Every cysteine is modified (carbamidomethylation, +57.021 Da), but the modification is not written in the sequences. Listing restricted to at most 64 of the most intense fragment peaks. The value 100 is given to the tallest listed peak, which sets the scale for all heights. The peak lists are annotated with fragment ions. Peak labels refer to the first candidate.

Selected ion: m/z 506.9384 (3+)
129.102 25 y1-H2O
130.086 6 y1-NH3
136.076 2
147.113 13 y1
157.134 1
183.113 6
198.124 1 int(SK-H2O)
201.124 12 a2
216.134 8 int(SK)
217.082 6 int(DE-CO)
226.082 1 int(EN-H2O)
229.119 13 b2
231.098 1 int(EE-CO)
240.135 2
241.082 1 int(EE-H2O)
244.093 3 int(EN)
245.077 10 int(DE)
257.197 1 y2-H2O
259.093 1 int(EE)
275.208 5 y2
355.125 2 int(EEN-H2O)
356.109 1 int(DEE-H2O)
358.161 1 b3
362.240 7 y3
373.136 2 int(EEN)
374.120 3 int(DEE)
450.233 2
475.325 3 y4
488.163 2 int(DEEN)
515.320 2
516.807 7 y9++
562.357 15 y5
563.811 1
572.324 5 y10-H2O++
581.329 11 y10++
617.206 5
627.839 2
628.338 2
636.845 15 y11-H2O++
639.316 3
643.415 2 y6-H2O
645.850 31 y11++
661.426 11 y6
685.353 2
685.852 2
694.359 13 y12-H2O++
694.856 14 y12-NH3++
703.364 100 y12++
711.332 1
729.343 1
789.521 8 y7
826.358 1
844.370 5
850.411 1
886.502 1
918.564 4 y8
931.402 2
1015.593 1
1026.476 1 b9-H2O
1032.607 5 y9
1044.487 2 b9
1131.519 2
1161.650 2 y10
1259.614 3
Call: IDEENEKVSLSKK
Confidence in the match: 0.99
Also possible: none found
Modifications: none
Elemental formula: C64H111N17O25
Monoisotopic mass: 1517.7937 Da
Precursor mass error: -0.2 ppm
Matched intensity: 88%
Bond coverage: 12 of 12
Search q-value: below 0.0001
Observed mass: 1517.793 Da
Residues the ladder does not order: none

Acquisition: The study's record names Sulfurospirillum multivorans and Sulfurospirillum cavolei NBRC 109482. Cells lysed by bead mill; crude extract run briefly into SDS gel, band excised, reduced, alkylated, trypsin digested, ZipTip desalted; nano-LC C18 90 min gradient, Orbitrap Fusion DDA with HCD. Sample details: material: cells; extract: crude extract, short SDS gel cleanup. The sample was digested using trypsin. Spectra from Orbitrap Fusion, fragmentation method HCD.